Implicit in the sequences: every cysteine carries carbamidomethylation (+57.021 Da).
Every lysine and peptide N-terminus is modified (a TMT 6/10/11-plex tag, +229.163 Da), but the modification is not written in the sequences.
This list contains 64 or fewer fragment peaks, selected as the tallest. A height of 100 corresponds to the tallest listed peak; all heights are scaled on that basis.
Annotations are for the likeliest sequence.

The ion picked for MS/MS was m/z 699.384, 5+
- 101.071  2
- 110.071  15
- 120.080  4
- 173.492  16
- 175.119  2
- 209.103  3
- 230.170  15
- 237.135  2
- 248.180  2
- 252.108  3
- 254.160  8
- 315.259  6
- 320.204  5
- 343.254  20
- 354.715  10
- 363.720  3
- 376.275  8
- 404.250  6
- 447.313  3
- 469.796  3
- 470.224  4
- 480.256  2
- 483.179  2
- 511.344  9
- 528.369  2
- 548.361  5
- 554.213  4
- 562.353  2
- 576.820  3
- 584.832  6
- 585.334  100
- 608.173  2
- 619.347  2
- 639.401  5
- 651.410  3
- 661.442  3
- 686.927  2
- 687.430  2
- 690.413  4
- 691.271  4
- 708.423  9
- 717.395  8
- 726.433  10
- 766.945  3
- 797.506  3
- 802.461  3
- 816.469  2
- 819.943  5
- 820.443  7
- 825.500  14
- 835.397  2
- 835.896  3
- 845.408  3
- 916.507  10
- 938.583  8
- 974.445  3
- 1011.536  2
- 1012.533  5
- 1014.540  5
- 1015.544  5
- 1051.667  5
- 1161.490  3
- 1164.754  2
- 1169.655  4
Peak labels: 376.28: y1 +K | 562.35: y2 +W | 690.41: y3 +Q | 916.51: y5 +PE | 1169.66: y7 +PR | 585.33: y7²⁺ | 819.94: y12²⁺ | 343.25: b1 +I | 511.34: b3 +PA | 639.40: b4 +Q | 726.43: b5 +S | 825.50: b6 +V | 938.58: b7 +I | 1051.67: b8 +L | 1164.75: b9 +L | 651.41: b10²⁺ +H | 686.93: b11²⁺ +A | 766.95: b12²⁺ +C | 802.46: b13²⁺ +A | 576.82: y7-NH3²⁺ | 708.42: b5-H2O | 315.26: a1 | 797.51: a6 | 209.10: int HA | 252.11: int HN | 254.16: int PR | 470.22: int PTGVD | 480.26: int PRPE | 483.18: int CAHN | 101.07: immonium Q | 110.07: immonium H | 230.17: intact tag | 687.43: b11²⁺ iso1 | 820.44: y12²⁺ iso1
Top candidate: IPAQSVILLHACAHNPTGVDPRPEQWK (firm)
Mods: only the fixed ones; Explained intensity: 71%; Cleavages seen: 18 of 26; Observed mass: 3491.884 Da; Residues whose order the peaks leave open: P2-A3, H14-N15, P16-D20, P21-R22, P23-E24
Looks chimeric with: LEDEEEM(ox)NAELTAK (3+), giving 447.31: y2 | 548.36: y3 | 661.44: y4 | 845.41: b5 | 974.45: b6

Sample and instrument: organism=Sus scrofa domesticus. Protease used: trypsin. Instrument: Orbitrap Fusion, HCD.